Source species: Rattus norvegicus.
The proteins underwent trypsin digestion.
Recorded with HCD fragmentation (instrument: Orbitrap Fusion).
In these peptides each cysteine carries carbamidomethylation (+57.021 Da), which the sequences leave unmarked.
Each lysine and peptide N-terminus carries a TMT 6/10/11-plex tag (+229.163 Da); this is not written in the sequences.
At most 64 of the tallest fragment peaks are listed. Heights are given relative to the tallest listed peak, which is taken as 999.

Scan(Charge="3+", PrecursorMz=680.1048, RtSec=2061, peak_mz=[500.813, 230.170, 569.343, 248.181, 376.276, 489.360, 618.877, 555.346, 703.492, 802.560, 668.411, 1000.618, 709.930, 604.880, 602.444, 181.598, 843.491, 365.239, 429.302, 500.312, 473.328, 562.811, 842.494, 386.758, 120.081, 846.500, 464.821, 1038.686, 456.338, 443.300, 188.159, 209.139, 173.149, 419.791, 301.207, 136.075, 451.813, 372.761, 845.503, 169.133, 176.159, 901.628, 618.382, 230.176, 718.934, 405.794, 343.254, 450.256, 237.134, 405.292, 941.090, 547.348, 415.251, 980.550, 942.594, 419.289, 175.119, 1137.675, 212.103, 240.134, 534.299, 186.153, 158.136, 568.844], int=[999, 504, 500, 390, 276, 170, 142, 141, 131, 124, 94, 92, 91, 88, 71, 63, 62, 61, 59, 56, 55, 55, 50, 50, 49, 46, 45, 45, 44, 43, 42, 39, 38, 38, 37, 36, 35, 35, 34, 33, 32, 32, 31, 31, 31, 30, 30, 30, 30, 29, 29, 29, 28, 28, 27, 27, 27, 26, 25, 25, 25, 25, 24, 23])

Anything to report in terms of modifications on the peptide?
None to report.

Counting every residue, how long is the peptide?
Peptide length = 12 residues.

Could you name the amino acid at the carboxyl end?
Lysine (K).

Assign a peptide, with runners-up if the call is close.
ANKLDHVVTIIK
P(correct): 99%

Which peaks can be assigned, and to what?
209.139: internal HV-CO | 230.170: intact tag | 237.134: internal HV | 301.207: b1 | 376.276: y1 | 386.758: b3++ | 415.251: b2 | 443.300: b4++ | 489.360: y2 | 500.813: b5++ | 568.844: y8-NH3++ | 569.343: b6++ | 602.444: y3 | 618.877: b7++ | 668.411: b8++ | 703.492: y4 | 709.930: b9-H2O++ | 718.934: b9++ | 802.560: y5 | 901.628: y6 | 1000.618: b5 | 1038.686: y7 | 1137.675: b6

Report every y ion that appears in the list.
y1, y2, y3, y4, y5, y6 and y7.